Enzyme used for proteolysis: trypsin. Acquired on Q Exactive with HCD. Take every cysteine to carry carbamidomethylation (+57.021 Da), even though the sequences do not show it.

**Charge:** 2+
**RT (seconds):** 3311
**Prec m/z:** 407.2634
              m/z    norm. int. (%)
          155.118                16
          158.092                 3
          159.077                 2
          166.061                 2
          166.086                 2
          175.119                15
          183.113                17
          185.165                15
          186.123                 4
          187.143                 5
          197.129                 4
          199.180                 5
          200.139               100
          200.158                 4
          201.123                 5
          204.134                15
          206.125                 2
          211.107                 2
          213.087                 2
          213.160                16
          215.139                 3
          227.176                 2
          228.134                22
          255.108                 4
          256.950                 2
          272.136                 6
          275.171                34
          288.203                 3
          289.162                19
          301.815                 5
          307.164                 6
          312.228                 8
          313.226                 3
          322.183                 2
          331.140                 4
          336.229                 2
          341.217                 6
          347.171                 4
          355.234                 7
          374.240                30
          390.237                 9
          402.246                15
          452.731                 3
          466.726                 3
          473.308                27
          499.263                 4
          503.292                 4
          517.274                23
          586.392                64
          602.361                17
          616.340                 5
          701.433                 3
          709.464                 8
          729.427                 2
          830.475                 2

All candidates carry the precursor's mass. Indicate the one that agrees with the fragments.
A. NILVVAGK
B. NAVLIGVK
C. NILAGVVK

Candidate A. Ion matches (b and y): 7 for A, 0 for B and 4 for C.

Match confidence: 99%
Fragment annotation:
- y2, 204.134
- y3, 275.171
- y4, 374.240
- y5, 473.308
- y6, 586.392
- b2, 228.134
- b3, 341.217
- y2-H2O, 186.123
- b2-NH3, 211.107
- a2, 200.139
- a3, 313.226
- internal LV-CO, 185.165
- internal IL-CO, 199.180
- internal LV, 213.160
- internal IL, 227.176
- internal LVV, 312.228
Likely interfering peptide: NIHEGDKTLVDLNR (4+, m/z 406.72): y1 175.119, y2 289.162, y3 402.246, y4 517.274, y5 616.340, y6 729.427, y7 830.475